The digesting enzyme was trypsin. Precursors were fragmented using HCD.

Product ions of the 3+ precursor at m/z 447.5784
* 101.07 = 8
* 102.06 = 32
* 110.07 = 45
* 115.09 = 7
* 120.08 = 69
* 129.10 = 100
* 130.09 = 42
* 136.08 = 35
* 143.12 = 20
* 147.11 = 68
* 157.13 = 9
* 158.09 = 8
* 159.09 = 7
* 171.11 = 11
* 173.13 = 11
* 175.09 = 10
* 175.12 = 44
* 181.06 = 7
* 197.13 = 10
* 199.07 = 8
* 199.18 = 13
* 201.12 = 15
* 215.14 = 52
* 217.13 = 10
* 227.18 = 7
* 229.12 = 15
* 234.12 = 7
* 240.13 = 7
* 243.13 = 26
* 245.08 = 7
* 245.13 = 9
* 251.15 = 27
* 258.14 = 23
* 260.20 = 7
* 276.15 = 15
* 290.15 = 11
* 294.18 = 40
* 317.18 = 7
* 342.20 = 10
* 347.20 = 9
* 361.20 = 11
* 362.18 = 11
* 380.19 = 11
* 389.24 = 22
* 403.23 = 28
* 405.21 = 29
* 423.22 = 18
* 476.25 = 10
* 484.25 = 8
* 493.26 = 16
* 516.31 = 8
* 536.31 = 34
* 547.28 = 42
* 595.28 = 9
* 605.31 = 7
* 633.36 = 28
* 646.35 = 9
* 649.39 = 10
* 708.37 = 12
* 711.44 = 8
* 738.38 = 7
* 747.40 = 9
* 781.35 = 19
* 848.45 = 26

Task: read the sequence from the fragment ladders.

At charge 3+, a precursor m/z of 447.5784 gives a neutral mass of 1339.713 Da.

From the C-terminus, the y series, with water plus one proton (19.018) as its origin:
y1 147.11: +128.09 = K
y2 276.15: +129.04 = E
y3 389.24: +113.09 = L/I
y4 536.31: +147.07 = F
y5 633.36: +97.05 = P
y6 747.40: +114.04 = N
y7 848.45: +101.05 = T
MH+ exceeds the last y ion by 492.27, corresponding to a stretch that the mass alone does not identify

In the b series, reading runs from the N-terminus and begins at a proton (1.007):
b2 243.13: +242.12 = a gap, perhaps E + L/I, or K + N
b? 708.37: +465.24 = a stretch that the mass alone does not identify

The complement of y 848.45 lies 250.15 from b 243.13: a gap, perhaps H + L/I

These singly charged ions give only part of the sequence: [gap 242.12][gap 250.15]TNPFLEK. Read L as L or I.

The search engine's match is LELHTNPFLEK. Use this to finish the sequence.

- LE: calculated 242.127, observed 242.12
- LH: calculated 250.143, observed 250.15
Peptide mass: 1339.714 Da (calculated).

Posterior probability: 0.99
Peak annotations: 102.06 (Imm-E); 110.07 (Imm-H); 120.08 (Imm-F); 129.10 (y1-H2O); 130.09 (y1-NH3); 147.11 (y1); 215.14 (a2); 217.13 (PF-CO internal); 243.13 (b2); 245.13 (PF internal); 251.15 (LH internal); 258.14 (y2-H2O); 276.15 (y2); 317.18 (y5++); 380.19 (ELH internal); 389.24 (y3); 484.25 (y8-H2O++); 493.26 (y8++); 536.31 (y4); 605.31 (y10-H2O++); 633.36 (y5); 708.37 (b6); 747.40 (y6); 848.45 (y7)